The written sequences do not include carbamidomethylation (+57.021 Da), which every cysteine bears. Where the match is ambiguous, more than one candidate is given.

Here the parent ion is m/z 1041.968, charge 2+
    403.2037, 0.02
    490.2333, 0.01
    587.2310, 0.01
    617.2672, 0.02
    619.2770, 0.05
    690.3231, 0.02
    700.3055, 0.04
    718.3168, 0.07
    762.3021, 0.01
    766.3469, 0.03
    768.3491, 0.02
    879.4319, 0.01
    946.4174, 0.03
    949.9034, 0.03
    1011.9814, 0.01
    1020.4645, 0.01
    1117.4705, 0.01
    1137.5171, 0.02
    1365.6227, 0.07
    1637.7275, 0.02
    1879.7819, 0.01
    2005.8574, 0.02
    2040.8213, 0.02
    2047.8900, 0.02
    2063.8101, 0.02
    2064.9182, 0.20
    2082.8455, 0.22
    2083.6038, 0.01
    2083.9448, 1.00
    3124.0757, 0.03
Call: AICTGGGTPMGNSLFESNNR
Posterior probability: 99%
Modified residues: only the fixed ones
Molecular formula: C84H135N27O31S2
Explained intensity: 22%
Cleavages seen: 11 of 19
Observed mass: 2081.921 Da
Order not fixed by the main ion series: A1-I2, C3-T4, P9-M10, G11-N12, N18-R20
Peak identities:
403.2037 y3
490.2333 y4
619.2770 y5
766.3469 y6
879.4319 y7
1137.5171 y10
1365.6227 y12
1637.7275 y16
949.9034 y18 2+
617.2672 b7
718.3168 b8
946.4174 b10
1117.4705 b12
700.3055 b8-H2O
690.3231 a8

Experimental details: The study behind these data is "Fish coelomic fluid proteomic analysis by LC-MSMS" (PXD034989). Proteolysis was carried out with trypsin. The measurements were made on timsTOF Pro.